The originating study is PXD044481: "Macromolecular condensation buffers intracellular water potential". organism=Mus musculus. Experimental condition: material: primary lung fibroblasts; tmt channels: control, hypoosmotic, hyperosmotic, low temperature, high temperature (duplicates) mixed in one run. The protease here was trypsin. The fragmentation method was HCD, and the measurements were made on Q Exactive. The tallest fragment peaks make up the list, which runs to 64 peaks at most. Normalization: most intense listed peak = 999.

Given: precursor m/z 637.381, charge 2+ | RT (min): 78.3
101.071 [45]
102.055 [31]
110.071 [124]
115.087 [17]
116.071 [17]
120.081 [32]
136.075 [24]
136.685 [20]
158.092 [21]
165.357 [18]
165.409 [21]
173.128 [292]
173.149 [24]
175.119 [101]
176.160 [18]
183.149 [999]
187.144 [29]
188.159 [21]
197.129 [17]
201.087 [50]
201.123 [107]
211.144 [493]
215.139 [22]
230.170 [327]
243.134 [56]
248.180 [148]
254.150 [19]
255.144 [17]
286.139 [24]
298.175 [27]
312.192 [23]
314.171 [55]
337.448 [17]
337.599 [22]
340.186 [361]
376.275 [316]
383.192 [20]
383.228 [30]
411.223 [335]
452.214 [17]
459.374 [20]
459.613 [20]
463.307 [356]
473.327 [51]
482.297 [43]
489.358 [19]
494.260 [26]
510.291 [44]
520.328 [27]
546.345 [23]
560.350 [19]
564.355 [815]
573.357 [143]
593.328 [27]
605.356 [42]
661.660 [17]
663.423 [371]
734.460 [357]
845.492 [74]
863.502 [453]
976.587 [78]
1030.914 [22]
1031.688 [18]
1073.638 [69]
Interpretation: TVPIEAVTSK[TMT6plex] (99%)
Modified residues: a TMT 6/10/11-plex tag on K10
Monoisotopic mass: 1272.7492 Da
Intensity explained: 82%
Backbone bonds with an ion: 8 of 9
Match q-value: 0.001
Source protein: Src substrate cortactin (Cttn, Q60598)
Neutral mass: 1272.747 Da
Marked peaks:
* 376.275 = y1
* 463.307 = y2
* 564.355 = y3
* 663.423 = y4
* 734.460 = y5
* 863.502 = y6
* 976.587 = y7
* 1073.638 = y8
* 201.123 = b2
* 298.175 = b3
* 546.345 = y3-H2O
* 845.492 = y6-H2O
* 593.328 = b6-H2O
* 173.128 = a2
* 183.149 = int. PI-CO
* 197.129 = int. VP
* 201.087 = int. EA
* 211.144 = int. PI
* 215.139 = int. IE-CO
* 243.134 = int. IE
* 314.171 = int. IEA
* 340.186 = int. PIE
* 411.223 = int. PIEA
* 510.291 = int. PIEAV
* 102.055 = imm E
* 230.170 = intact tag